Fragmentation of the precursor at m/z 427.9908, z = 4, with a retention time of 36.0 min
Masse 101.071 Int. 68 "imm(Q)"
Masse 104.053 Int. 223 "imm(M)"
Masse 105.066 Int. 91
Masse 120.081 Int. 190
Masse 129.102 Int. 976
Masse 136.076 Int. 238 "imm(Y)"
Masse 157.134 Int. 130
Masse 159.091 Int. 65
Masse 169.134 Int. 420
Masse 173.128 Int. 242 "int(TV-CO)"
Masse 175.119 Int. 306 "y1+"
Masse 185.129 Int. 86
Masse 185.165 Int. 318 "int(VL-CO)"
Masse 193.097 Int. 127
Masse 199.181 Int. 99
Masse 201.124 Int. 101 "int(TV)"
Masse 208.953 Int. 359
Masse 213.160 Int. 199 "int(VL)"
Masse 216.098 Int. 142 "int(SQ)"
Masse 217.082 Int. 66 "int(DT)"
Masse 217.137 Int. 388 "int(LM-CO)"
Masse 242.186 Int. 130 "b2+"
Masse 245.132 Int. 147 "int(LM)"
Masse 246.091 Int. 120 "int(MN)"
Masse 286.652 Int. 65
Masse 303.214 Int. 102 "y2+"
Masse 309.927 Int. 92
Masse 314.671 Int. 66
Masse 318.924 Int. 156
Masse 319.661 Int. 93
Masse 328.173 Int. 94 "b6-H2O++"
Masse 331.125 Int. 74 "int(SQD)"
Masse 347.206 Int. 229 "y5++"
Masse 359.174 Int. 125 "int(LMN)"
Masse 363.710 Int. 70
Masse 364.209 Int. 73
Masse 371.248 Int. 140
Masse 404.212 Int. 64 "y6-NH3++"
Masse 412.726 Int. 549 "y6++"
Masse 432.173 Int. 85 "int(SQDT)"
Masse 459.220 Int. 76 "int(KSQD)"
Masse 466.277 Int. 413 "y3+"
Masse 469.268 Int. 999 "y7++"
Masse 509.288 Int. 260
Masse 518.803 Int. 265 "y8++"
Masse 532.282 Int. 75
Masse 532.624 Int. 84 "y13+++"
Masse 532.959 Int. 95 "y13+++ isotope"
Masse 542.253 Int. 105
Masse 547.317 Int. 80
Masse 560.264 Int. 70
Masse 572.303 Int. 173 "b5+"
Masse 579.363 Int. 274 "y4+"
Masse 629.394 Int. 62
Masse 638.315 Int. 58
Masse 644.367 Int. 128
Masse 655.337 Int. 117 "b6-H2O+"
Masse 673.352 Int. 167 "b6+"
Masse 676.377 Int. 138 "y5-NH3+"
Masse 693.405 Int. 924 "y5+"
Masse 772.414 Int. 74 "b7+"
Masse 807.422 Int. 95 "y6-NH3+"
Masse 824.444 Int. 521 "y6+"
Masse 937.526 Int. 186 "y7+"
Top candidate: LKSQDTVLMNLYKR
Estimated confidence: 99%
PTMs: none
Elemental formula: C75H129N21O22S
Theoretical neutral mass: 1707.9342 Da
Precursor mass error: -0.0 ppm
Explained intensity: 68%
Protein match: Pre-rRNA-processing protein TSR1 homolog (TSR1, Q2NL82)
Residues: 759-772
Taxon: Homo sapiens
Precursor neutral mass: 1707.934 Da
Order not shown by the fragments: S3-D5

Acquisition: Source species: Homo sapiens. Experimental condition: strain: HEK293T; medium: DMEM with 10% fetal calf serum and 2 mM glutamine; method: Q Exactive, HCD, label-free. Proteolysis: trypsin. Peptide fragmentation: HCD.